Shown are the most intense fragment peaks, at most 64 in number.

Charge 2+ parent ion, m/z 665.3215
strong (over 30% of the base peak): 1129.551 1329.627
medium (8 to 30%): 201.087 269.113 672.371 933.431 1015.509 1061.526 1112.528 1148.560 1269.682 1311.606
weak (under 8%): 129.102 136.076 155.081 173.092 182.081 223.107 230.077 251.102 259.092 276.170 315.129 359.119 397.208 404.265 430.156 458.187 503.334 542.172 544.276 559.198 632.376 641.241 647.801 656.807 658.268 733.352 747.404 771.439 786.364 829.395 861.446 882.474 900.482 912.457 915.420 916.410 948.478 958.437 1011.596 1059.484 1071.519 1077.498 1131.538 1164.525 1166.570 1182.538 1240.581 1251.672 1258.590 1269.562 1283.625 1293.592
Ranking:
* AENDEVKFKSY | 99%
Modified residues: none
Formula: C59H88N14O21
Calculated mass: 1328.6248 Da
Mass error: +2.7 ppm
Backbone bonds with an ion: 10 of 10
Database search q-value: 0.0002
Source protein: Protein Jade-1 (JADE1, Q6IE81)
Residues: 354-364
Neutral mass: 1328.628 Da
Order not fixed by the main ion series: none
Peak assignments: 136.076 -> Y immonium; 173.092 -> a2; 182.081 -> y1; 201.087 -> b2; 230.077 -> int ND; 251.102 -> y2-18; 269.113 -> y2; 276.170 -> int KF; 315.129 -> b3; 359.119 -> int END; 397.208 -> y3; 404.265 -> int KFK; 430.156 -> b4; 458.187 -> int NDEV; 503.334 -> int VKFK; 542.172 -> b5-17; 544.276 -> y4; 559.198 -> b5; 641.241 -> b6-17; 656.807 -> p-17(2+); 658.268 -> b6; 672.371 -> y5; 771.439 -> y6; 786.364 -> b7; 882.474 -> y7-18; 900.482 -> y7; 915.420 -> b8-18; 916.410 -> b8-17; 933.431 -> b8; 1015.509 -> y8; 1061.526 -> b9; 1112.528 -> y9-17; 1129.551 -> y9; 1131.538 -> b10-17; 1148.560 -> b10; 1240.581 -> y10-18; 1258.590 -> y10; 1329.627 -> p

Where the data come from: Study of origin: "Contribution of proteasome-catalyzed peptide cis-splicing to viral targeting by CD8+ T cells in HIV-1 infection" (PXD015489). The sample is from Homo sapiens. Cells lysed, HLA-I complexes immunoprecipitated with W6/32, peptides acid-eluted, RP-HPLC fractionated (odd/even pools without beta2-microglobulin), label-free LC-MS/MS on Orbitrap Fusion Lumos with de novo sequencing. Sample details: strain: C8166; material: T cell line cells; treatment: uninfected; extract: HLA class I-bound peptides (W6/32 immunoprecipitation). Proteolytic digestion was not part of the sample preparation. The mass spectrometer used for acquisition was Orbitrap Fusion Lumos.